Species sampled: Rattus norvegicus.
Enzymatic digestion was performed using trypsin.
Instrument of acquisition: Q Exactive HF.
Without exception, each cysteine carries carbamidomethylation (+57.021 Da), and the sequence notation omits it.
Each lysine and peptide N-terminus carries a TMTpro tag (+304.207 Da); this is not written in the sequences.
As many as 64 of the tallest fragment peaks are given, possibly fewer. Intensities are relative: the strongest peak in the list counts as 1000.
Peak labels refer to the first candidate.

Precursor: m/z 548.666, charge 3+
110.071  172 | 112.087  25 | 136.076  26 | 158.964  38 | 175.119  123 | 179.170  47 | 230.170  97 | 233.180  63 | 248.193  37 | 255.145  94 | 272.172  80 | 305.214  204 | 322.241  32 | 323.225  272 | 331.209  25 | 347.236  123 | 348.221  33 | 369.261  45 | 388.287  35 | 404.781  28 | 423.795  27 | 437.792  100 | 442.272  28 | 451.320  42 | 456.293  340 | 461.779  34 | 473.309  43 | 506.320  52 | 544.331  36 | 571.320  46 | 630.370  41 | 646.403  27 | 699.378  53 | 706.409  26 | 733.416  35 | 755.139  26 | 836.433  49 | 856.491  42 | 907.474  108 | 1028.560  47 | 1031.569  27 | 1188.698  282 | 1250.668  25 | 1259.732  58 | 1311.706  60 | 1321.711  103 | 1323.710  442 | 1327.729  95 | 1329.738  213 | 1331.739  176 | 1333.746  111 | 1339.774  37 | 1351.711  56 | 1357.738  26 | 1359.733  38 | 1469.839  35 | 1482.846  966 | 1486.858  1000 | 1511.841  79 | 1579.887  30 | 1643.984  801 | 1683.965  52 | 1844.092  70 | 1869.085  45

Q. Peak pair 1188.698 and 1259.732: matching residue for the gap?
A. A difference of 71.034 is observed; it matches alanine (A), residue mass 71.037.

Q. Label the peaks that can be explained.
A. y1 175.119, y2 272.172, y4 456.293, y5 571.320, y6 699.378, y7 836.433, y8 907.474, b1 2+ 369.261, b2 2+ 404.781, b3 2+ 473.309, b5 1188.698, b6 1259.732, b6 2+ 630.370, y2-NH3 255.145, precursor 1643.984, imm(H) 110.071, imm(R-NH3) 112.087, intact tag 305.214

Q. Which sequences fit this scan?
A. KAHQDALPR
Match confidence: 99%

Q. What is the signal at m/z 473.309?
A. m/z 473.309: b3 2+, the first 3 residues (KAH), charge 2+.

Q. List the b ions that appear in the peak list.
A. b1, b2, b3, b5 and b6.

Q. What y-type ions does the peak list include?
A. y1, y2, y4, y5, y6, y7 and y8.